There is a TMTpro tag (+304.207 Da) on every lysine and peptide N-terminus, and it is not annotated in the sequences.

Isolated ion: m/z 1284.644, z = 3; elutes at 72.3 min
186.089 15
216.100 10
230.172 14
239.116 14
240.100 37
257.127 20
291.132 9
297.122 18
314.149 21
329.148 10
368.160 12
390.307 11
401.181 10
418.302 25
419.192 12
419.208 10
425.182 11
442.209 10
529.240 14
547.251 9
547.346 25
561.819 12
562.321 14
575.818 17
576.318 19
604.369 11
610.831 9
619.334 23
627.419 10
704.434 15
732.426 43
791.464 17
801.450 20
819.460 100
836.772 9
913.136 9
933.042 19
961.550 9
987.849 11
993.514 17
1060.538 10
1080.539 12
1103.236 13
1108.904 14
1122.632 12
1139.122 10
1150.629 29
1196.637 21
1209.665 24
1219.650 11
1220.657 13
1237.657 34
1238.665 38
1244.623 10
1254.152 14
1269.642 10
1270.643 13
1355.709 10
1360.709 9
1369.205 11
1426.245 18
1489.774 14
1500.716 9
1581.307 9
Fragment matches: 291.132: y3; 419.192: y4; 547.251: y5; 418.302: b1; 547.346: b2; 604.369: b3; 732.426: b4; 819.460: b5; 1150.629: b8; 575.818: b8^2; 1237.657: b9; 619.334: b9^2; 216.100: y2-H2O; 401.181: y4-H2O; 529.240: y5-H2O; 801.450: b5-H2O; 1219.650: b9-H2O; 390.307: a1; 704.434: a4; 791.464: a5; 1122.632: a8; 1209.665: a9; 314.149: internal QQG; 329.148: internal QAE; 419.208: internal SPPH; 442.209: internal QQQG; 627.419: internal PPK; 576.318: b8^2 M+1; 1220.657: b9-H2O M+1; 1238.665: b9 M+1
Putative peptide: LEGQSPPHSPPKGPEEDDETIQAEQQQGQS
Match confidence: 90%
Modified residues: only the fixed ones; Chemical formula: C150[13C]14H257N41[15N]4O61; Calculated mass: 3850.8743 Da; Bond coverage: 10 of 29; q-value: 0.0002; Protein's organism: Mus musculus; Order taken from the database: P6-H8, P10-Q25, G28-S30

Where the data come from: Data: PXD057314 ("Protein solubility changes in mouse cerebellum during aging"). The specimen is from Mus musculus. Recorded for this sample: run type: fraction series; material: cerebellum; fraction: 42. The digestion used trypsin. Acquisition: HCD on Orbitrap Exploris 480.